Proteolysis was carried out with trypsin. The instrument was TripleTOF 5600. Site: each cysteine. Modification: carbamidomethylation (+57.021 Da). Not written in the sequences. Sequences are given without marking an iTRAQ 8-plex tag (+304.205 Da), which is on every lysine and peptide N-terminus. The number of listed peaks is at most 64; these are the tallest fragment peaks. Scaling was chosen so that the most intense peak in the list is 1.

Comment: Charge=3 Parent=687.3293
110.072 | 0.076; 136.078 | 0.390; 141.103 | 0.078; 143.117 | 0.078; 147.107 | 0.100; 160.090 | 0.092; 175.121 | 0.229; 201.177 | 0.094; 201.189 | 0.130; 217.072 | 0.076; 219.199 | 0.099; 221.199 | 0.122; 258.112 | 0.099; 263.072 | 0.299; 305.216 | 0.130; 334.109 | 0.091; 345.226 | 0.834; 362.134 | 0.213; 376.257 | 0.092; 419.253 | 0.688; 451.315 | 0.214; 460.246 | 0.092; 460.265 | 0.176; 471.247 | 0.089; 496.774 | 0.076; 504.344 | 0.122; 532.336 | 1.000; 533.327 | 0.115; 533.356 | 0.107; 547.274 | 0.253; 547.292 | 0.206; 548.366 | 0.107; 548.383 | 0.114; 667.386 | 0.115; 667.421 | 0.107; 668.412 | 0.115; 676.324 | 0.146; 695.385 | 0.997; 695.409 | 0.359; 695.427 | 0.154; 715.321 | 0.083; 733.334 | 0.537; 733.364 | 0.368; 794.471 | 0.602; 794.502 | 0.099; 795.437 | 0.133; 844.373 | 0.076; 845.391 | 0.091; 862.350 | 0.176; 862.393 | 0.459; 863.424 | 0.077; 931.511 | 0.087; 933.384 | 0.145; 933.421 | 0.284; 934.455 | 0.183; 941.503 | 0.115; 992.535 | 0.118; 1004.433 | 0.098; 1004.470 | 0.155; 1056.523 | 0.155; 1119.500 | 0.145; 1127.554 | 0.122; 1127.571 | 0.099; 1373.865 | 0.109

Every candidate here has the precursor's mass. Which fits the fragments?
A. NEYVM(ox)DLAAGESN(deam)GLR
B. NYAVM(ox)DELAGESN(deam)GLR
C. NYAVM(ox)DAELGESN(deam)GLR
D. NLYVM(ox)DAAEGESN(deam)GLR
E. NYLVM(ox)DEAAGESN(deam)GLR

NLYVM(ox)DAAEGESN(deam)GLR, candidate D.

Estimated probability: 99%
Annotation:
136.078  Imm-Y
175.121  y1
263.072  M(ox)D internal
334.109  M(ox)DA internal
345.226  y3
419.253  b1
460.246  y4
504.344  a2
532.336  b2
547.292  y5
667.421  a3
676.324  y6
695.409  b3
733.334  y7
794.471  b4
844.373  y8-18
862.393  y8
933.421  y9
941.503  b5
992.535  b6-64
1004.470  y10
1056.523  b6
1119.500  y11
1127.571  b7